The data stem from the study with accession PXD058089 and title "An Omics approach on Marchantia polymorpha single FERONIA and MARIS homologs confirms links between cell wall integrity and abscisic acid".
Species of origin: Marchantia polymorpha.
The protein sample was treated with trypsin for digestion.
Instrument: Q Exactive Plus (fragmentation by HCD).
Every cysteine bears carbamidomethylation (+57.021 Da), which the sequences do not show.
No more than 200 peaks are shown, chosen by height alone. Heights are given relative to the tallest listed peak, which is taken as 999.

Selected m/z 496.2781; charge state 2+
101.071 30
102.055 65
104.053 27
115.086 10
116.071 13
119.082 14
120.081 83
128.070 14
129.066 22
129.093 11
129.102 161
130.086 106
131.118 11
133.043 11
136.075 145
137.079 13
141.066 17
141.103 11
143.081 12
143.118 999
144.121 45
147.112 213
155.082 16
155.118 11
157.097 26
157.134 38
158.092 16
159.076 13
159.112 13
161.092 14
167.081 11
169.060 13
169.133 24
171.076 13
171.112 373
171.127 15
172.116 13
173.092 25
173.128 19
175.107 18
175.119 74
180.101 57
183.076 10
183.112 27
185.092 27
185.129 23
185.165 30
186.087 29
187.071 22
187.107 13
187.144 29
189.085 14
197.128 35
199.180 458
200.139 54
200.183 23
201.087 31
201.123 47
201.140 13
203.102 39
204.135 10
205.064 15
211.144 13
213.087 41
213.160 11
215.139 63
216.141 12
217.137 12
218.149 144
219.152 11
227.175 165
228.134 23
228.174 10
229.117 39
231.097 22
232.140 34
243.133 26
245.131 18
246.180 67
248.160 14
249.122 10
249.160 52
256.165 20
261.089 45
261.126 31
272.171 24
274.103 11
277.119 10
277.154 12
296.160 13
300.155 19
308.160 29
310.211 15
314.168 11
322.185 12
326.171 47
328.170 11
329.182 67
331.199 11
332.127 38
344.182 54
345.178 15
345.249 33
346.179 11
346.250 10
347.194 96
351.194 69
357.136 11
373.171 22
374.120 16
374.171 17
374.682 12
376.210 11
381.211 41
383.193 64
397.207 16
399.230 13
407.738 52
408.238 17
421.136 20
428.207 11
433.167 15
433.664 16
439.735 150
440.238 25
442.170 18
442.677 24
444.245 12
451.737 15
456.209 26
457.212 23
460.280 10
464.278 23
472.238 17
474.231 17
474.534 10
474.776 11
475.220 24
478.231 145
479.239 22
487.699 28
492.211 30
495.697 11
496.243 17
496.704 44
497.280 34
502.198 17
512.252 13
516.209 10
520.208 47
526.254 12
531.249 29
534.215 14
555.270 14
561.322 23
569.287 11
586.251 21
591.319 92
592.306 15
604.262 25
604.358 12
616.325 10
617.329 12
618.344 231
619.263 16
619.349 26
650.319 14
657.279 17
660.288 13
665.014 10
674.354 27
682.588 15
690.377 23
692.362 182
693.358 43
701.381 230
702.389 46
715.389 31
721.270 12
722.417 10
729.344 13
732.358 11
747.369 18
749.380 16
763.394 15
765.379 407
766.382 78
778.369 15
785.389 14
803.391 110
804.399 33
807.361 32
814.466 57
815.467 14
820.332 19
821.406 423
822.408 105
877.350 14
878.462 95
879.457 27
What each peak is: 104.053 -> M immonium; 129.102 -> y1-H2O; 130.086 -> y1-NH3; 147.112 -> y1; 199.180 -> a2; 200.183 -> a2 13C; 227.175 -> b2; 246.180 -> y2; 274.103 -> int(GTD); 310.211 -> b3-CH4SO; 314.168 -> int(DVV); 345.249 -> y3; 346.250 -> y3 13C; 351.194 -> y7-CH4SO 2+; 373.171 -> int(GTDV); 374.682 -> y7-NH3 2+; 383.193 -> y7 2+; 407.738 -> y8-CH4SO 2+; 408.238 -> y8-CH4SO 2+ 13C; 421.136 -> int(M[Oxidation]GTD); 439.735 -> y8 2+; 440.238 -> y8 2+ 13C; 460.280 -> y4; 464.278 -> parent-CH4SO 2+; 561.322 -> y5; 618.344 -> y6; 619.349 -> y6 13C; 701.381 -> y7-CH4SO; 702.389 -> y7-CH4SO 13C; 747.369 -> y7-H2O; 765.379 -> y7; 766.382 -> y7 13C; 814.466 -> y8-CH4SO; 815.467 -> y8-CH4SO 13C; 878.462 -> y8
Top hit: ILM[Oxidation]GTDVVK
Probability correct: 99%
Alternatives: none
Theoretical neutral mass: 990.5420 Da | Matched intensity: 32% | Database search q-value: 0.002 | From protein: Clathrin adaptor alpha/beta/gamma-adaptin appendage Ig-like subdomain domain-containing protein (AXG93_4102s1020, A0A176VW45) | Residues: 343-351 | Organism: Marchantia polymorpha | Order not fixed by the main ion series: none
Probable co-eluting peptide: AVETLMEAK, charge 2, m/z 496.26; its peaks: 171.112 -> b2; 218.149 -> y2; 300.155 -> b3; 347.194 -> y3; 478.231 -> y4; 591.319 -> y5; 692.362 -> y6; 821.406 -> y7